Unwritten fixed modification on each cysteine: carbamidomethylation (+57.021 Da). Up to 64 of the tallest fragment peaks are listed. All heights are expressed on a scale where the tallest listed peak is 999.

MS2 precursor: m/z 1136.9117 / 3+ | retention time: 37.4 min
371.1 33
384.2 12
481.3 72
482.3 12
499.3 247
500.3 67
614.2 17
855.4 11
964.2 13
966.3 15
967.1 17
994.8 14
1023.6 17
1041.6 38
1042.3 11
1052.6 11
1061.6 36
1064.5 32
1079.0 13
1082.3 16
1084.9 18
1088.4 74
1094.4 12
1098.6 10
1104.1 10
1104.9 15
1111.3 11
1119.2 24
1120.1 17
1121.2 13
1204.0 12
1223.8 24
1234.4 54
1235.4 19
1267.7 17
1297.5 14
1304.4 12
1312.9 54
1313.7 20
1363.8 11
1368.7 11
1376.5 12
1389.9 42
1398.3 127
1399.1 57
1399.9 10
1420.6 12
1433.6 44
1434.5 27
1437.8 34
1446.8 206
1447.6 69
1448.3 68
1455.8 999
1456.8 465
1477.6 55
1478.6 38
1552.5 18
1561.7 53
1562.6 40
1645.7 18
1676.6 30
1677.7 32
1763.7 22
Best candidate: TGKPMINLYTDKDTGKPKGEATVSFDDPPSAK [90%]
PTMs: none; Precursor error: +6.3 ppm; Protein's organism: Homo sapiens; Residues whose order the peaks leave open: T1-K3, P4-D13, T14-K16, P17-V23, S24-D26, P28-S30, A31-K32
Interpreted peaks: 1455.8 -> b27++, 499.3 -> y5, 1446.8 -> b27-H2O++, 1398.3 -> b26++, 481.3 -> y5-H2O, 500.3 -> y5 13C, 1477.6 -> b13, 1041.6 -> y29+++, 1478.6 -> b13 13C, 1064.5 -> b30+++, 1223.8 -> b23++, 1763.7 -> b16, 482.3 -> y5-H2O 13C

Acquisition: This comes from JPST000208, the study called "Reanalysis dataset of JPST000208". Taxonomy: Homo sapiens. The sample: material: cultured cells; health: colorectal cancer; mixed cell lines: SW480 (non-metastatic) and SW620 (metastatic). Digest: trypsin. The mass spectrometer was LTQ Orbitrap Velos. Fragment m/z values are accurate only to about 0.5.